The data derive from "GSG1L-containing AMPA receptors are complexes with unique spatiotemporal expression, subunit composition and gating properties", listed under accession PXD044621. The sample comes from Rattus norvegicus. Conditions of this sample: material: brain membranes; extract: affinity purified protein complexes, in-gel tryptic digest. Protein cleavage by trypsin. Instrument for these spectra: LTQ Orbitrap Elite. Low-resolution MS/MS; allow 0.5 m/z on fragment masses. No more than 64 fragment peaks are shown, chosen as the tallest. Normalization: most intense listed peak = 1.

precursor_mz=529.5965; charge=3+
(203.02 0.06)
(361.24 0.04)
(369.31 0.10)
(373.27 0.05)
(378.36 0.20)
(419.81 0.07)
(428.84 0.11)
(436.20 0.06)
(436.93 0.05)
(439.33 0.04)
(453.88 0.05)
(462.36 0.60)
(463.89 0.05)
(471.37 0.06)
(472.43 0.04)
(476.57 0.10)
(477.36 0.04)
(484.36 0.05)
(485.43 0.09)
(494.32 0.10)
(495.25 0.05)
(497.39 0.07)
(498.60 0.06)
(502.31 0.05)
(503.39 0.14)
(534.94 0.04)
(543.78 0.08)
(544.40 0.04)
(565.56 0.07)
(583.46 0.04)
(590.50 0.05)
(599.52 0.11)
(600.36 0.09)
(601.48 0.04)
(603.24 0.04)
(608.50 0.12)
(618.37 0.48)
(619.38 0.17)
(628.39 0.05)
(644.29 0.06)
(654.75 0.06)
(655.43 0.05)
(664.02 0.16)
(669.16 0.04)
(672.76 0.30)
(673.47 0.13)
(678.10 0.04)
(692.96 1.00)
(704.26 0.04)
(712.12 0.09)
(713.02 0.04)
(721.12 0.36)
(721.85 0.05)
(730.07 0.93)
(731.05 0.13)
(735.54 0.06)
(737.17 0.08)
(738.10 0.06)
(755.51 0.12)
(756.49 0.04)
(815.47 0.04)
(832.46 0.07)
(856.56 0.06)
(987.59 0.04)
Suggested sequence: KNEEVMTHSGLWR (0.99)
Modifications: none | Chemical formula: C68H107N21O21S | Calculated mass: 1585.7671 Da | Bond coverage: 9 of 12 | Observed mass: 1585.768 Da | Order not fixed by the main ion series: S9-L11, W12-R13
Explained peaks: 361.24 [y2], 618.37 [y5], 755.51 [y6], 378.36 [y6²⁺], 856.56 [y7], 428.84 [y7²⁺], 987.59 [y8], 494.32 [y8²⁺], 543.78 [y9²⁺], 608.50 [y10²⁺], 672.76 [y11²⁺], 730.07 [y12²⁺], 832.46 [b7], 369.31 [y6-H2O²⁺], 599.52 [y10-H2O²⁺], 664.02 [y11-H2O²⁺], 721.12 [y12-H2O²⁺], 485.43 [b8²⁺ or y8-H2O²⁺], 619.38 [y5 M+1], 756.49 [y6 M+1]